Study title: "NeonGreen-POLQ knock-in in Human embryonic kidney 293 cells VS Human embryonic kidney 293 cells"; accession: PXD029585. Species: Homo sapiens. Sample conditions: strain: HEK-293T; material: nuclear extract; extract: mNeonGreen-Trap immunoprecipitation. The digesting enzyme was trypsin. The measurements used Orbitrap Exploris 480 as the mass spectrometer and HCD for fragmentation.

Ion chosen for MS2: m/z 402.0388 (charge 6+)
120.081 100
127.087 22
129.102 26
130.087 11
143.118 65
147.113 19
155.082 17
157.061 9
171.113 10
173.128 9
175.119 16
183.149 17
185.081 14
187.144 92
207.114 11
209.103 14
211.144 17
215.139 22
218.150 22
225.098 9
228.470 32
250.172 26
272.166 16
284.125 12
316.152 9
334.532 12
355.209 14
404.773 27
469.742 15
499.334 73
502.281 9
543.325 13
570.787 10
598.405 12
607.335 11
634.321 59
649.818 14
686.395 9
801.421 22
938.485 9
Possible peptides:
1. VTIIHSHSSFSAMAHDALFHAK [0.90]
Mods: none
Chemical formula: C108H163N31O30S
Error: -0.5 ppm
Matched intensity: 38%
Bond coverage: 9 of 21
Protein match: Phosphatidylinositol N-acetylglucosaminyltransferase subunit A (PIGA, P37287)
Residues: 122-143
Protein's organism: Homo sapiens
Precursor neutral mass: 2406.189 Da
Order not fixed by the main ion series: V1-F10, S11-A12, M13-A14, A17-L18
Fragment annotation:
120.081	imm(F)
634.321	b12++
129.102	y1-H2O
218.150	y2
801.421	y7
147.113	y1
469.742	y8++
649.818	y12++
355.209	y3
130.087	y1-NH3
570.787	y10++
502.281	y4
938.485	y8
173.128	a2
686.395	y6